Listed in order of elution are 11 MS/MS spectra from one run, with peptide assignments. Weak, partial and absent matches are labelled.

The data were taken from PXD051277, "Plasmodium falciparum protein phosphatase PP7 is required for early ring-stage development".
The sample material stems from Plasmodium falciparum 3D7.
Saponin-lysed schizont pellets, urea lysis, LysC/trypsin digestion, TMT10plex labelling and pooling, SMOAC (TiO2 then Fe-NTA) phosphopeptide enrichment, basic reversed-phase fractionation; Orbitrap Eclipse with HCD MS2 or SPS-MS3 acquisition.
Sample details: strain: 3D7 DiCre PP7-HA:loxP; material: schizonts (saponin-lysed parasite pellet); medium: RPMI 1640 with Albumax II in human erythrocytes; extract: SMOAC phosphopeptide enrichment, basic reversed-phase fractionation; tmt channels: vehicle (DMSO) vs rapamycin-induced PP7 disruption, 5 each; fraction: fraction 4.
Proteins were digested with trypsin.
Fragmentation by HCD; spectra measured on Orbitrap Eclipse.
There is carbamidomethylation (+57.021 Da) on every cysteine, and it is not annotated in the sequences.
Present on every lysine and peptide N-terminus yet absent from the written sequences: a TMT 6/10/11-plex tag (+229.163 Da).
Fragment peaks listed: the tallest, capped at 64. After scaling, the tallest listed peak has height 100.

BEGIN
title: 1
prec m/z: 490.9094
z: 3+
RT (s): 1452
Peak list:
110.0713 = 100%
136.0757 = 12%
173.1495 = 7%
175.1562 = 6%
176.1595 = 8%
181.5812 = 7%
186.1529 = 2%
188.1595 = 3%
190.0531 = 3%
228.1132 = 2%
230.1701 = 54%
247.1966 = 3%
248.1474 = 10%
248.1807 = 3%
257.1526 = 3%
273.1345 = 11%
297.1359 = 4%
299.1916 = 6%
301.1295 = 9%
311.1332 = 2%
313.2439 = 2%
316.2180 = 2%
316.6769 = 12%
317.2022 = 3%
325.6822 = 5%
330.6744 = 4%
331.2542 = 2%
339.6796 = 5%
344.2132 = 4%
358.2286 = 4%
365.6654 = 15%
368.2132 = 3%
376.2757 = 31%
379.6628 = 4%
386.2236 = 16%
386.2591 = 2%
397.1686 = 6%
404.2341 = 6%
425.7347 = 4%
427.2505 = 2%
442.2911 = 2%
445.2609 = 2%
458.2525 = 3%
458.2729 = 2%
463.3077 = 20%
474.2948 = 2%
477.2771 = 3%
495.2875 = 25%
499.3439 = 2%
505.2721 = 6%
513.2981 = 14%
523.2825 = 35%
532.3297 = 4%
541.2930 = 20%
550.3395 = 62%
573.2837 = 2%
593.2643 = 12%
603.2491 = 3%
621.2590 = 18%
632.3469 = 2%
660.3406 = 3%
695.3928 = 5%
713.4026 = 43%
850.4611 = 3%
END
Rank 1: S[+79.9663]SHHYSSK, 0.80 / SS[+79.9663]HHYSSK, 0.20
The doubt is over which residue is modified.
Source protein: Splicing factor U2AF small subunit, putative (PF3D7_1119300, Q8IIH4)
Assignments, assuming the first: 110.0713 immonium H, 550.3395 y_3, 230.1701 intact tag, 713.4026 y_4, 523.2825 b_3-98, 376.2757 y_1, 463.3077 y_2, 621.2590 b_3, 386.2236 b_2-98, 593.2643 a_3, 136.0757 immonium Y, 273.1345 internal HY-28, 301.1295 internal HY, 397.1686 b_1, 695.3928 y_4-18, 425.7347 y_5^2, 532.3297 y_3-18, 379.6628 b_4^2, 330.6744 b_4-98^2, 603.2491 b_3-18, 660.3406 b_4-98, 458.2525 p-98^3, 850.4611 y_5, 311.1332 b_3^2

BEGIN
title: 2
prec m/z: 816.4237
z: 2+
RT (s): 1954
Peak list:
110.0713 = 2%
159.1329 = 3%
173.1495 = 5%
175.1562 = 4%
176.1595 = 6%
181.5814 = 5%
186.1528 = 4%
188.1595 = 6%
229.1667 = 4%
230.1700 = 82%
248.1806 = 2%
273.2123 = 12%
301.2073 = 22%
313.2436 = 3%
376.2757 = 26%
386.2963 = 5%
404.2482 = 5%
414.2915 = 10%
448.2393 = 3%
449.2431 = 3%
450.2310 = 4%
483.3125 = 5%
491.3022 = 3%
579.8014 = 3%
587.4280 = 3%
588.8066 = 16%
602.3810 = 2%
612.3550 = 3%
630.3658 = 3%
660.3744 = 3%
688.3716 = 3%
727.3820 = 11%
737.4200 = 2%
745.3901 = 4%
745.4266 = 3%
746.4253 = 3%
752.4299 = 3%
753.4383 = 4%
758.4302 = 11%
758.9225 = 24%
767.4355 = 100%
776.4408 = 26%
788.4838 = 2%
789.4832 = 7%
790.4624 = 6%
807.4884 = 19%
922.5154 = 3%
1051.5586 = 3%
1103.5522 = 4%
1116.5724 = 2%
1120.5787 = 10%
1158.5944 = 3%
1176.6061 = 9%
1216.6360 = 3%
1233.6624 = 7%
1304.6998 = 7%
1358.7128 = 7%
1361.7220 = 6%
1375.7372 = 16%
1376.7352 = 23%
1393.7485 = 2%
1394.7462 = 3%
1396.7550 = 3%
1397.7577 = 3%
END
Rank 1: ALS[+79.9663]EDSTSRK, 0.99
Source protein: ubiquitinyl hydrolase 1 (PF3D7_1408700, Q8IM09)
Residues whose order the peaks leave open: S6-R9
Assignments: 767.4355 p-98^2, 230.1700 intact tag, 376.2757 y_1, 301.2073 b_1, 807.4884 y_5, 273.2123 a_1, 727.3820 b_5-98, 1120.5787 y_8-98, 414.2915 b_2, 1233.6624 y_9-98, 789.4832 y_5-18, 790.4624 y_5-17, 404.2482 y_5^2, 386.2963 a_2, 483.3125 b_3-98, 1158.5944 b_9-98, 579.8014 b_9-98^2, 922.5154 y_6, 612.3550 b_4-98, 1051.5586 y_7, 602.3810 y_3-17

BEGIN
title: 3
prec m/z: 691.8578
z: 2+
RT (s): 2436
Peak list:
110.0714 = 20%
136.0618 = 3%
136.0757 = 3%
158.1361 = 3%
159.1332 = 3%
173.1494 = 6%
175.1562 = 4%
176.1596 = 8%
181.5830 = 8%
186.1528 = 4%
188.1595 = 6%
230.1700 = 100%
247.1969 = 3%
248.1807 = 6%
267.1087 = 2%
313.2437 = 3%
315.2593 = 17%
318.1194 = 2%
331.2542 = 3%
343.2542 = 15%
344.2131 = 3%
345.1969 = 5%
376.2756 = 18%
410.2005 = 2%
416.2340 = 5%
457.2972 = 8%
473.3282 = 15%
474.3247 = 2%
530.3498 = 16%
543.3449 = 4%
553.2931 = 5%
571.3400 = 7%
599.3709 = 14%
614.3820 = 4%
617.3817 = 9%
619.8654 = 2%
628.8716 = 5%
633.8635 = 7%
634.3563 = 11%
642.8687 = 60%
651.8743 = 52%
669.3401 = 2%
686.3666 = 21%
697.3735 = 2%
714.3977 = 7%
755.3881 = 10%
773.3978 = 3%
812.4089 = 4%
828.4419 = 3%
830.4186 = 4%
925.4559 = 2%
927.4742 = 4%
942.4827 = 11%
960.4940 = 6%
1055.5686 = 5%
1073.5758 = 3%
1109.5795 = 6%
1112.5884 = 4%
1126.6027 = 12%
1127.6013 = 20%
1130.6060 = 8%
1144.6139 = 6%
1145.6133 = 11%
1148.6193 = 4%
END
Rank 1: INNDS[+79.9663]GPK, 0.99
Source protein: Nucleoporin NUP313, putative (PF3D7_1446500, Q8IL08)
Residues whose order the peaks leave open: none
Assignments: 230.1700 intact tag, 642.8687 p-98^2, 686.3666 b_4, 376.2756 y_1, 315.2593 a_1, 530.3498 y_3, 343.2542 b_1, 473.3282 y_2, 599.3709 y_4-98, 942.4827 y_7-98, 755.3881 b_5-98, 457.2972 b_2, 571.3400 b_3, 714.3977 y_5-98, 812.4089 b_6-98, 543.3449 a_3, 828.4419 y_6-98, 669.3401 b_4-17

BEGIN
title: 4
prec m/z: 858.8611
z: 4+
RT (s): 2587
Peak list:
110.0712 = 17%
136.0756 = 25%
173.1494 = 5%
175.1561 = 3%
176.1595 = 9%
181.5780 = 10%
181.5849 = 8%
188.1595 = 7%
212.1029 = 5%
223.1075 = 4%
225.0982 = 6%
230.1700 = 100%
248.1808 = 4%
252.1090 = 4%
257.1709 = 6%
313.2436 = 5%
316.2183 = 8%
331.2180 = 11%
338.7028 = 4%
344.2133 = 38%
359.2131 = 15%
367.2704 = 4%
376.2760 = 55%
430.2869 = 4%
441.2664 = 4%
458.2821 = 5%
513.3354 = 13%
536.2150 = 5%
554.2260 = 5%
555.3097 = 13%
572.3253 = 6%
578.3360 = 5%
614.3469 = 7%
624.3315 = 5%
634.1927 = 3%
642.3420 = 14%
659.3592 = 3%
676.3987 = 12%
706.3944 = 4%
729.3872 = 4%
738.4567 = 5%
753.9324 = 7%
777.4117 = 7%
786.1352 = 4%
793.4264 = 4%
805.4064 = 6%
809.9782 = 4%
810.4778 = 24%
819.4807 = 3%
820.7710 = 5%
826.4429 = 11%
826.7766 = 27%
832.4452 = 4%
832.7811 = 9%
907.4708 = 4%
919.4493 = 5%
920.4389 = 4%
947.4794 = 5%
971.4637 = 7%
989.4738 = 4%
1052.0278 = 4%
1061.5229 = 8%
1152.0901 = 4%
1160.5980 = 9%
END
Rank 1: NPNSYNNNNNM[+15.9949]NSYYSHNS[+79.9663]SDYHK, 0.45 / NPNSYNNNNNM[+15.9949]NSYYSHNSS[+79.9663]DYHK, 0.40 / none of these, 0.15
The doubt is over which residue is modified.
Source protein: Protein DOP1 homolog PFC0245c (PFC0245c, O97239)
Assignments, assuming the first: 230.1700 intact tag, 376.2760 y_1, 344.2133 b_1, 136.0756 immonium Y, 110.0712 immonium H, 642.3420 b_4, 555.3097 b_3, 513.3354 y_2, 676.3987 y_3, 1061.5229 y_7-98, 316.2183 a_1, 614.3469 a_4, 777.4117 a_5, 257.1709 y_2^2, 805.4064 b_5, 947.4794 y_6-98, 624.3315 b_4-18, 919.4493 b_6, 338.7028 y_3^2, 441.2664 b_2

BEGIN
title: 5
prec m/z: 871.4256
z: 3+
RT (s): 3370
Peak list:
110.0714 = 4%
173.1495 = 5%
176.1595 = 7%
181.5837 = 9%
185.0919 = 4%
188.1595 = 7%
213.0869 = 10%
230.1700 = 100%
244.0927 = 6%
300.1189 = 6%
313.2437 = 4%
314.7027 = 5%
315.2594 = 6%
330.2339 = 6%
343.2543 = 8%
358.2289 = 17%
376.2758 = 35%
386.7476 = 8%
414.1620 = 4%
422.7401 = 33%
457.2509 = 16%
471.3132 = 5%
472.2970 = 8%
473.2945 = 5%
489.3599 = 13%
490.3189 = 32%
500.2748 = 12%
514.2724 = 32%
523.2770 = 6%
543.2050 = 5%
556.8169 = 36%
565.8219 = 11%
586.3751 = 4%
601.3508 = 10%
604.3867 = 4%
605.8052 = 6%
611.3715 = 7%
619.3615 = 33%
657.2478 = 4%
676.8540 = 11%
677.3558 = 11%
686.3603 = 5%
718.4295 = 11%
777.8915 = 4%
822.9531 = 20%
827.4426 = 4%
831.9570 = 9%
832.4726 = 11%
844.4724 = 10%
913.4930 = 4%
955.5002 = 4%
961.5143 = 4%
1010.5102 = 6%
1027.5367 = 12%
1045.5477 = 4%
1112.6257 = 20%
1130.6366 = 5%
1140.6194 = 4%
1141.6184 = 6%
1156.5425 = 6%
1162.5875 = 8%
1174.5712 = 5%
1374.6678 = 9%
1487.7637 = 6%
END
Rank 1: IERTDS[+79.9663]NIPDSNENVENK, 0.99
Source protein: Uncharacterized protein (PF3D7_1013200, Q8IJR3)
Residues whose order the peaks leave open: T4-D5, S6-N7, P9-D10, S11-N12
Assignments: 230.1700 intact tag, 376.2758 y_1, 422.7401 b_5^2, 619.3615 y_3, 514.2724 b_7-98^2, 490.3189 y_2, 457.2509 b_6-98^2, 1027.5367 b_7-98, 677.3558 b_10-98^2 isotope, 718.4295 y_4, 832.4726 y_5, 676.8540 b_10-98^2, 844.4724 b_5, 601.3508 y_3-18, 213.0869 internal PD, 1374.6678 y_10, 343.2543 b_1, 1162.5875 y_8, 472.2970 b_2, 611.3715 b_3-17, 244.0927 internal NE, 300.1189 internal PDS, 1487.7637 y_11, 315.2594 a_1, 1141.6184 b_8-98 isotope, 543.2050 internal PDSNE, 314.7027 b_3^2, 473.2945 y_2-17, 414.1620 internal PDSN, 1140.6194 b_8-98, 185.0919 internal PD-28, 827.4426 b_5-17, 961.5143 y_6, 657.2478 internal PDSNEN, 913.4930 b_6-98

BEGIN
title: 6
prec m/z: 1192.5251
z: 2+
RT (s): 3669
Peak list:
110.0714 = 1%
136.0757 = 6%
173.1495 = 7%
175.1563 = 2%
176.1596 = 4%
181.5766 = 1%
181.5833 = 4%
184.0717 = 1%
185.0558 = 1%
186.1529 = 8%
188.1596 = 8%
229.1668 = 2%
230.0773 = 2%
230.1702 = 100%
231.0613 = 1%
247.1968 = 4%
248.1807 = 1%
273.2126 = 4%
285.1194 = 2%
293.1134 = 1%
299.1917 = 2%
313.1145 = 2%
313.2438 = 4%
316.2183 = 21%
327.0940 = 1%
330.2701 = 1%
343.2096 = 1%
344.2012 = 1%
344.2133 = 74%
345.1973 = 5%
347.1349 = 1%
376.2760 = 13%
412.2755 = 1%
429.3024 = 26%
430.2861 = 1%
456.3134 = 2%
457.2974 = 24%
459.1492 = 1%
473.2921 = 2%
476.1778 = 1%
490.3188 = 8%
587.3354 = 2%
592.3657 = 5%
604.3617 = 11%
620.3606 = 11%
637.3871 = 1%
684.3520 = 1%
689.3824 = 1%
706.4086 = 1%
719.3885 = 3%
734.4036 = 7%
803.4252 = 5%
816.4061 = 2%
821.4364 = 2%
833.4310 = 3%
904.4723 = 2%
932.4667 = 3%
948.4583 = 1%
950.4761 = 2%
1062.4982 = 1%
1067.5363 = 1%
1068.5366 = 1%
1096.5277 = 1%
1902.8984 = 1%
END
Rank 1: NIYNSEY[+79.9663]ENDNDNNK, 0.98
Source protein: Swt1-like HEPN domain-containing protein (PF3D7_1364000, A0A5K1K9G3)
Residues whose order the peaks leave open: Y7-E8
Assignments: 230.1702 intact tag, 344.2133 b_1, 429.3024 a_2, 457.2974 b_2, 316.2183 a_1, 376.2760 y_1, 604.3617 y_3, 620.3606 b_3, 490.3188 y_2, 734.4036 b_4, 136.0757 immonium Y, 592.3657 a_3, 803.4252 b_5-18, 833.4310 y_5, 719.3885 y_4, 932.4667 b_6-18, 950.4761 b_6, 587.3354 y_3-17, 473.2921 y_2-17, 230.0773 internal ND, 816.4061 y_5-17, 821.4364 b_5, 706.4086 a_4, 948.4583 y_6, 1062.4982 y_7, 459.1492 internal NDND

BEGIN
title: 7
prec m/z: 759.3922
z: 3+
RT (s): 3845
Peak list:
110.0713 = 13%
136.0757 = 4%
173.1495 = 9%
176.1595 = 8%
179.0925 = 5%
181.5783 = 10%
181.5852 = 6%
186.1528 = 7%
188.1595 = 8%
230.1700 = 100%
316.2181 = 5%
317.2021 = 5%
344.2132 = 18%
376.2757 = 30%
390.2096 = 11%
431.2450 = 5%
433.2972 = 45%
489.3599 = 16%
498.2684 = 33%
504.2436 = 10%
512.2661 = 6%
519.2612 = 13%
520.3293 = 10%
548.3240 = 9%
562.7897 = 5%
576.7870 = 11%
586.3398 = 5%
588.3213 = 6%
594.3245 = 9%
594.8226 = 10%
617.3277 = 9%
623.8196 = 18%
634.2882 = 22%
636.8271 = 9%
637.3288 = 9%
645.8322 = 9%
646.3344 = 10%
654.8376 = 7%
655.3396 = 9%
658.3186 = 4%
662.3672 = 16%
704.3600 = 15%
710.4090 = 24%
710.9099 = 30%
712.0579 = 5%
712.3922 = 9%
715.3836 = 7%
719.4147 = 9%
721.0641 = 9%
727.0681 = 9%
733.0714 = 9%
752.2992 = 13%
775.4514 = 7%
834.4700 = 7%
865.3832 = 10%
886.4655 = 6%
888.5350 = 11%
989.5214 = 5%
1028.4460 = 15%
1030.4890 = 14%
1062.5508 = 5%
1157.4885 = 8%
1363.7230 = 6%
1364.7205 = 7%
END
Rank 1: SSDDKTT[+79.9663]DIINDGK, 0.60 / SSDDKT[+79.9663]TDIINDGK, 0.40
The doubt is over which residue is modified.
Source protein: Nucleoporin NUP637, putative (PF3D7_0609000, C6KST7)
Assignments, assuming the first: 230.1700 intact tag, 433.2972 y_2, 376.2757 y_1, 634.2882 b_4, 662.3672 y_4, 519.2612 b_3, 888.5350 y_6, 646.3344 b_8-98^2 isotope, 594.8226 y_9-98^2 isotope, 594.3245 y_9-98^2, 645.8322 b_8-98^2, 548.3240 y_3, 775.4514 y_5, 588.3213 b_7-98^2, 317.2021 b_1

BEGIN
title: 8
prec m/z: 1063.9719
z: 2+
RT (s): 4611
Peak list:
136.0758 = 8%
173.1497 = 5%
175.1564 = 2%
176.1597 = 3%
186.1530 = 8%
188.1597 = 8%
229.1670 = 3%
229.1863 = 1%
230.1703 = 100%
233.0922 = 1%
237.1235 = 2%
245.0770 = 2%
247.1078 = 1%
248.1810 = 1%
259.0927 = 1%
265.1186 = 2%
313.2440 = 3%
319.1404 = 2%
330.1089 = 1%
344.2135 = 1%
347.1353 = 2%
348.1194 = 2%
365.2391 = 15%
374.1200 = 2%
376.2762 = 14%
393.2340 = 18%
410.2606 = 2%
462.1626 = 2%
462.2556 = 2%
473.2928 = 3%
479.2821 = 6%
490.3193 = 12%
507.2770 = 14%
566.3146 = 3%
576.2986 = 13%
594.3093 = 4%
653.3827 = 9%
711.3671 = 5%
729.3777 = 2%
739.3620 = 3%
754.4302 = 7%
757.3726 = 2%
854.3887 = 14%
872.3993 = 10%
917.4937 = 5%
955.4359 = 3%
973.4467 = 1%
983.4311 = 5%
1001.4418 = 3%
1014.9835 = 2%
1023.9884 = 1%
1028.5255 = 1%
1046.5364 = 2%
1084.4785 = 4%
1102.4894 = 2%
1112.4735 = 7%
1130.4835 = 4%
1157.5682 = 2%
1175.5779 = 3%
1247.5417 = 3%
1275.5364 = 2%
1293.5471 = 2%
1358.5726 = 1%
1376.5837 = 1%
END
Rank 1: YNS[+79.9663]YDEEYTYNK, 0.99
Source protein: Phosphoglycerate mutase, putative (PF3D7_0310300, C0H469)
Residues whose order the peaks leave open: S3-D5
Assignments: 230.1703 intact tag, 393.2340 b_1, 365.2391 a_1, 376.2762 y_1, 854.3887 b_5-98, 507.2770 b_2, 576.2986 b_3-98, 490.3193 y_2, 653.3827 y_3, 136.0758 immonium Y, 754.4302 y_4, 1112.4735 b_7-98, 479.2821 a_2, 983.4311 b_6-98, 917.4937 y_5, 739.3620 b_4-98, 473.2928 y_2-17, 1175.5779 y_7, 245.0770 internal DE, 1275.5364 b_8-98, 1046.5364 y_6, 374.1200 internal DEE, 237.1235 internal YT-28, 265.1186 internal YT, 1014.9835 p-98^2, 1157.5682 y_7-18, 1376.5837 b_9-98, 259.0927 internal EE, 247.1078 internal YT-18, 1028.5255 y_6-18

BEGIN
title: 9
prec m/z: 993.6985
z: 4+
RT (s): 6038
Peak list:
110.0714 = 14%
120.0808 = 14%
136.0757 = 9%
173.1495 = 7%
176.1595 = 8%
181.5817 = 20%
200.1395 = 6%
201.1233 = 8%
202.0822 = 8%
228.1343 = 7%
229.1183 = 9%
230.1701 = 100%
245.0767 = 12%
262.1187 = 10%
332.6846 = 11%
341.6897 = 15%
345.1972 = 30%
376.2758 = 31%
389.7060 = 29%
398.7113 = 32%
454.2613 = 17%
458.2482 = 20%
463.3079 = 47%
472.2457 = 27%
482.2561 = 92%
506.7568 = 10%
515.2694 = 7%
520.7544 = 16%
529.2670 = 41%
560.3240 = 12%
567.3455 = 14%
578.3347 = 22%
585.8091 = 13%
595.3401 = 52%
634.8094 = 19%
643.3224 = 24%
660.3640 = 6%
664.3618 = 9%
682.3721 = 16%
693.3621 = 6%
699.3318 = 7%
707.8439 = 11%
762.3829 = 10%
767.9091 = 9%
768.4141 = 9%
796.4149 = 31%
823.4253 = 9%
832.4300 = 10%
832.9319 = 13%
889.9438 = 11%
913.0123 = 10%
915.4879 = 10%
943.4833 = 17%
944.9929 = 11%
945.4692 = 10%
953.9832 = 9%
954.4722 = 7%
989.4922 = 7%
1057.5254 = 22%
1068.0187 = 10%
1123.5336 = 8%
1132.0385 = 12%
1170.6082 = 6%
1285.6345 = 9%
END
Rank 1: DHISNFNLDEVESS[+79.9663]AQDETNEAKS[+79.9663]DDSK, 0.55 / DHISNFNLDEVES[+79.9663]SAQDETNEAKS[+79.9663]DDSK, 0.40
The doubt is over which residue is modified.
Source protein: Uncharacterized protein (PF3D7_1227700, Q8I5E1)
Assignments, assuming the first: 230.1701 intact tag, 482.2561 b_2, 595.3401 b_3, 463.3079 y_2, 529.2670 b_7^2, 398.7113 b_5^2, 796.4149 b_5, 376.2758 y_1, 345.1972 b_1, 389.7060 b_5-18^2, 472.2457 b_6^2, 643.3224 b_9^2, 578.3347 y_3, 1057.5254 b_7, 634.8094 b_9-17^2, 454.2613 a_2, 943.4833 b_6, 520.7544 b_7-17^2, 682.3721 b_4, 341.6897 b_4^2, 567.3455 a_3, 110.0714 immonium H, 120.0808 immonium F, 832.9319 y_11-98^2 isotope, 585.8091 b_8^2, 560.3240 y_3-18, 245.0767 internal DE, 707.8439 b_10^2, 889.9438 y_12-98^2, 332.6846 b_4-18^2, 832.4300 y_11-98^2, 915.4879 a_6, 762.3829 y_5-98, 262.1187 internal NF, 1285.6345 b_9, 664.3618 b_4-18, 768.4141 y_10-98^2 isotope, 229.1183 internal LD, 767.9091 y_10-98^2, 202.0822 internal SN, 201.1233 internal IS, 989.4922 y_14-98^2, 228.1343 internal NL, 699.3318 b_10-17^2, 200.1395 internal NL-28, 660.3640 y_8-98^2, 693.3621 y_4, 1170.6082 b_8

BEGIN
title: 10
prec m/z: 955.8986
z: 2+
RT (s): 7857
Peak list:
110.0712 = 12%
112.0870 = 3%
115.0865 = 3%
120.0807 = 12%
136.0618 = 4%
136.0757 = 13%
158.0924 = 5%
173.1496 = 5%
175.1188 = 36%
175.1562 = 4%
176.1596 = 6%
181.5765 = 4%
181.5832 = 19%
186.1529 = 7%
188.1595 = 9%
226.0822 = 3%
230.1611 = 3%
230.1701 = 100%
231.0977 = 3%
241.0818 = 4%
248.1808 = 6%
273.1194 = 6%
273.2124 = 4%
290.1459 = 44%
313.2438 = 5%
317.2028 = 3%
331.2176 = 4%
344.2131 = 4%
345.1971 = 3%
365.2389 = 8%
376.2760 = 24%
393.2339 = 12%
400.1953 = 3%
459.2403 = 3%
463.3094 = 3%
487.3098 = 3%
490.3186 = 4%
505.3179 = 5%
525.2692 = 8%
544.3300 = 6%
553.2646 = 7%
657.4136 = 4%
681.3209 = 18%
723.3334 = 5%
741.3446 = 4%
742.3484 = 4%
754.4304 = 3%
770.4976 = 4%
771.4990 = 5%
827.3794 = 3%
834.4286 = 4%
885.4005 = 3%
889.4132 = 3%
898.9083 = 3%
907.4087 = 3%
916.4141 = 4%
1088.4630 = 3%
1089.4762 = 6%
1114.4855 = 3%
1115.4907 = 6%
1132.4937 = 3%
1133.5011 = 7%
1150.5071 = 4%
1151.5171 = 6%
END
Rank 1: YCTS[+79.9663]FFDIYDDR, 0.60 / YCT[+79.9663]SFFDIYDDR, 0.30 / YCTSFFDIY[+79.9663]DDR, 0.05
The doubt is over which residue is modified.
Source protein: Uncharacterized protein (PF3D7_0407700, Q9U0K9)
Assignments, assuming the first: 230.1701 intact tag, 290.1459 y_2, 175.1188 y_1, 681.3209 y_5, 136.0757 immonium Y, 120.0807 immonium F, 393.2339 b_1, 365.2389 a_1, 525.2692 a_2, 553.2646 b_2, 273.1194 y_2-17, 158.0924 y_1-17, 723.3334 b_4-98, 112.0870 immonium R-17, 1132.4937 b_7-98

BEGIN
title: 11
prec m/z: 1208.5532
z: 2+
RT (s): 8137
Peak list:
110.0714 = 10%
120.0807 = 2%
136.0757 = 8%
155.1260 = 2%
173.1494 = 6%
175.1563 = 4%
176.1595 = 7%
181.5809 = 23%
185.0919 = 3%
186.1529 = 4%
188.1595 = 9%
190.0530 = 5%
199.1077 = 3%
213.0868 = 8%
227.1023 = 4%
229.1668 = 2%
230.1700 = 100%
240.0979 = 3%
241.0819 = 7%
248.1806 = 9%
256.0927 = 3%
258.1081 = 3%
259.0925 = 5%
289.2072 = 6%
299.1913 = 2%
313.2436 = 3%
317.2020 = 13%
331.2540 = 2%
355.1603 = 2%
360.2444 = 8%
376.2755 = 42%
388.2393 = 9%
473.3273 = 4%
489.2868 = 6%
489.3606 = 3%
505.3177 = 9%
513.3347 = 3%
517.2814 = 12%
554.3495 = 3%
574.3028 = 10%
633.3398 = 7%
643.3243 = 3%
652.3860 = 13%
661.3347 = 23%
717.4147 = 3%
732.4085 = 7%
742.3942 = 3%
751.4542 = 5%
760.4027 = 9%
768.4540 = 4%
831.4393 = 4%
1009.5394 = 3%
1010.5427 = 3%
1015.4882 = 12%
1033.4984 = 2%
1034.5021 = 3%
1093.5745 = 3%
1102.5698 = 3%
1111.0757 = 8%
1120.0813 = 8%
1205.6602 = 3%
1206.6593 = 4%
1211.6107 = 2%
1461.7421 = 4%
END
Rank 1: SAEGSVAS[+79.9663]DIT[+79.9663]EEVFEK, 0.99
Source protein: Uncharacterized protein (PF3D7_1312800, Q8IEJ4)
Residues whose order the peaks leave open: S8-T11
Assignments: 230.1700 intact tag, 376.2755 y_1, 661.3347 b_5, 317.2020 b_1, 652.3860 y_3, 517.2814 b_3, 1015.4882 b_9-98, 574.3028 b_4, 505.3177 y_2, 388.2393 b_2, 760.4027 b_6, 360.2444 a_2, 633.3398 a_5, 732.4085 a_6, 489.2868 a_3, 289.2072 a_1, 751.4542 y_4, 831.4393 b_7, 643.3243 b_5-18, 258.1081 internal AEG, 1010.5427 y_6 isotope, 1009.5394 y_6, 240.0979 internal AEG-18, 742.3942 b_6-18, 1205.6602 y_8-98, 120.0807 immonium F